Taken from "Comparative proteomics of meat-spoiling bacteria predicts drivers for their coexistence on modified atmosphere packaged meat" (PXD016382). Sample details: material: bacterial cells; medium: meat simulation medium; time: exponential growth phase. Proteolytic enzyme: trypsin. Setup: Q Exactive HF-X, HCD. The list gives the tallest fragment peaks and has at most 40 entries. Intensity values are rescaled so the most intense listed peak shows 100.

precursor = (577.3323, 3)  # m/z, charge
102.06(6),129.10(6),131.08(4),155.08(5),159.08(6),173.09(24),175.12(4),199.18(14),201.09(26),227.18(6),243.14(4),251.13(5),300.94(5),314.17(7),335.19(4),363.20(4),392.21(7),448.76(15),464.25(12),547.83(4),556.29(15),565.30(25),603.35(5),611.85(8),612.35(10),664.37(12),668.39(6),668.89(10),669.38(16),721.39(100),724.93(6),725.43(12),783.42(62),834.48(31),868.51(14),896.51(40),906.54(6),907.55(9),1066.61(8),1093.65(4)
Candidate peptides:
  RVNEGLNIIGVTTSTR, probability 99%
PTMs: none; Monoisotopic mass: 1728.9482 Da; Error: +15.5 ppm; Matched intensity: 69%; Cleavages seen: 10 of 15; Protein match: Ribose-5-phosphate isomerase A (rpiA, A0A5E9H5K3); Residues: 39-54; Protein's organism: Carnobacterium divergens; Measured neutral mass: 1728.975 Da
Interpreted peaks:
102.06(6) "imm E",129.10(6) "unknown",131.08(4) "unknown",155.08(5) "unknown",159.08(6) "unknown",173.09(24) "unknown",175.12(4) "y1+",199.18(14) "internal-II-CO",201.09(26) "unknown",227.18(6) "internal-II",243.14(4) "unknown",251.13(5) "unknown",300.94(5) "unknown",314.17(7) "unknown",335.19(4) "b6++",363.20(4) "y3+",392.21(7) "b7++",448.76(15) "b8++",464.25(12) "y4+",547.83(4) "unknown",556.29(15) "b5+",565.30(25) "y5+",603.35(5) "unknown",611.85(8) "unknown",612.35(10) "unknown",664.37(12) "y6+",668.39(6) "unknown",668.89(10) "unknown",669.38(16) "b6+",721.39(100) "y7+",724.93(6) "unknown",725.43(12) "unknown",783.42(62) "b7+",834.48(31) "y8+",868.51(14) "a8+",896.51(40) "b8+",906.54(6) "unknown",907.55(9) "unknown",1066.61(8) "b10+",1093.65(4) "unknown"